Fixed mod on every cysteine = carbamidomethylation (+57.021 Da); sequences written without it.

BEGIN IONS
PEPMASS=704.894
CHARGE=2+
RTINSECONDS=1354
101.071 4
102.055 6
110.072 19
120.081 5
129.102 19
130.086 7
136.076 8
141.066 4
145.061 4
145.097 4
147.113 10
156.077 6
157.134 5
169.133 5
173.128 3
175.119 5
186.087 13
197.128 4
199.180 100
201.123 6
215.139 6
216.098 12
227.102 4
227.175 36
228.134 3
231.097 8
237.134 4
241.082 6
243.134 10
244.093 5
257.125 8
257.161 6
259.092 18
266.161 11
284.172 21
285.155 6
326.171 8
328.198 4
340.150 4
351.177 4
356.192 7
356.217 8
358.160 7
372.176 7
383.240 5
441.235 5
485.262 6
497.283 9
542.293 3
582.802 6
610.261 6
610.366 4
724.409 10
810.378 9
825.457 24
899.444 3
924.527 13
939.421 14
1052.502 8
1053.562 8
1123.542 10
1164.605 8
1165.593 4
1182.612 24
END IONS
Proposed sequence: LIEEVTNLNVHK [confident]
Modified residues: none
Monoisotopic mass: 1407.7722 Da
Explained intensity: 72%
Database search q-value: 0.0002
Observed mass: 1407.773 Da
Order not shown by the fragments: none
Annotation: 102.055 is imm E, 110.072 is imm H, 129.102 is y1-18, 130.086 is y1-17, 147.113 is y1, 173.128 is internal VT-28, 199.180 is a2, 201.123 is internal VT, 215.139 is internal IE-28, 216.098 is internal TN, 227.175 is b2, 228.134 is internal NL, 231.097 is internal EE-28, 237.134 is internal VH, 241.082 is internal EE-18, 243.134 is internal IE, 259.092 is internal EE, 266.161 is y2-18, 284.172 is y2, 340.150 is internal EEV-18, 351.177 is internal NVH, 356.217 is b3, 358.160 is internal EEV, 372.176 is internal IEE, 383.240 is y3, 485.262 is b4, 497.283 is y4, 582.802 is y10-18^2, 610.366 is y5, 724.409 is y6, 825.457 is y7, 924.527 is y8, 1053.562 is y9, 1164.605 is y10-18, 1165.593 is y10-17, 1182.612 is y10

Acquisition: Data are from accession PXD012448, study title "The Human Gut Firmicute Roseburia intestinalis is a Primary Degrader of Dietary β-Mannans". Sample organism: Roseburia intestinalis L1-82. The peptides result from digestion with trypsin. The measurements used Q Exactive as the mass spectrometer and HCD for fragmentation.